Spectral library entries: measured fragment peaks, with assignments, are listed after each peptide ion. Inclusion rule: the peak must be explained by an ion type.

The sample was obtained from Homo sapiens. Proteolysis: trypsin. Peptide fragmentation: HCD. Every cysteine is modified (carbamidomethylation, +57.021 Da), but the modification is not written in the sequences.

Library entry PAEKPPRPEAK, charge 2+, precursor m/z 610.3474
129.103 374 y1-H2O
130.087 27 y1-NH3
141.103 176 a2
147.113 32 y1
169.098 271 b2
218.151 31 y2
240.136 263 internal EK-H2O
258.147 45 internal EK
270.146 37 a3
298.142 300 b3
351.216 44 internal PPR
397.732 53 y7++
426.238 87 b4
444.248 24 y4
537.295 22 b10++
561.820 33 y10++
577.311 48 internal PPRPE
697.403 92 y6
776.445 65 b7
777.431 46 y7-NH3
794.458 999 y7
922.554 107 y8
1051.596 133 y9
1122.635 78 y10
Assignment confidence: 0.99